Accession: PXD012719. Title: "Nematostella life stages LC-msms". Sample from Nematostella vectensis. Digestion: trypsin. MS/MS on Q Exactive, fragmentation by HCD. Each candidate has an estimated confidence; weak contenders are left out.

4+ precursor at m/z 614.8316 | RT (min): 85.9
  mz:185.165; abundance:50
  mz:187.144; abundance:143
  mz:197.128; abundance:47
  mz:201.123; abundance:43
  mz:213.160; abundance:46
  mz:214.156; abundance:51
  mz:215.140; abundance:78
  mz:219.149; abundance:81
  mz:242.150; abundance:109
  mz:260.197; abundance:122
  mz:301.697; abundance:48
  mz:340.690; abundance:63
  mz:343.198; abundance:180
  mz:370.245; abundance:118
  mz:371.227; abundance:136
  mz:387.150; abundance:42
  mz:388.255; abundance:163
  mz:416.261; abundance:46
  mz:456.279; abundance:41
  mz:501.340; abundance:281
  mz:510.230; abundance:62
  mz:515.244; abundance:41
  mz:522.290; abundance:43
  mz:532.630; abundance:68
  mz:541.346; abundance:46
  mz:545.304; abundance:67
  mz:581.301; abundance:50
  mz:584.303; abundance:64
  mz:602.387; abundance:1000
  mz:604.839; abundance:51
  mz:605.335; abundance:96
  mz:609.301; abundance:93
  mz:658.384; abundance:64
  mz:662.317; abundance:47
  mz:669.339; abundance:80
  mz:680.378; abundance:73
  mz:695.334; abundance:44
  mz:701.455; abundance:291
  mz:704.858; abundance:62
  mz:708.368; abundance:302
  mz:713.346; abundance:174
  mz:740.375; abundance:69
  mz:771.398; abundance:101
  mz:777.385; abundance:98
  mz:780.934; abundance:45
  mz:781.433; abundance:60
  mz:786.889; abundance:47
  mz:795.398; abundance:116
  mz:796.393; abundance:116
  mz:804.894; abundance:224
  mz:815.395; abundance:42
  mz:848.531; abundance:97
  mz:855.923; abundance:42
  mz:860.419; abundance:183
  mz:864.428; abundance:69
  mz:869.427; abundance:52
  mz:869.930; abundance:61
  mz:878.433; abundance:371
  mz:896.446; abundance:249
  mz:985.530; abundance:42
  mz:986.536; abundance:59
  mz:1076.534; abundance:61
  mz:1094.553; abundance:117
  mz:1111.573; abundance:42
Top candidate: [Carbamidomethyl]-SEVHVVSTPTKDAAEFVTIQLK
Estimated probability: 0.40
Could also be: SEVH[Carbamidomethyl]VVSTPTKDAAEFVTIQLK [0.25]; SE[Carbamidomethyl]VHVVSTPTKDAAEFVTIQLK [0.05]
Measured neutral mass: 2455.297 Da
Fragment ions, taking the likeliest candidate:
260.20: y(2)
388.26: y(3)
501.34: y(4)
602.39: y(5)
301.70: y(5)^2+
701.46: y(6)
848.53: y(7)
780.93: y(14)^2+
510.23: b(4)
609.30: b(5)
708.37: b(6)
795.40: b(7)
896.45: b(8)
1094.55: b(10)
669.34: b(12)^2+
704.86: b(13)^2+
740.38: b(14)^2+
804.89: b(15)^2+
878.43: b(16)^2+
370.25: y(3)-H2O
371.23: y(3)-NH3
777.39: b(7)-H2O
1076.53: b(10)-H2O
869.43: b(16)-H2O^2+
581.30: a(5)
187.14: internal TI-CO
197.13: internal TI-H2O
201.12: internal VT
214.16: internal IQ-CO
215.14: internal TI
242.15: internal IQ
343.20: internal TIQ
387.15: internal DAAE
456.28: internal TIQL
584.30: internal PTKDAA
781.43: y(14)^2+ M+1
869.93: b(16)-H2O^2+ M+1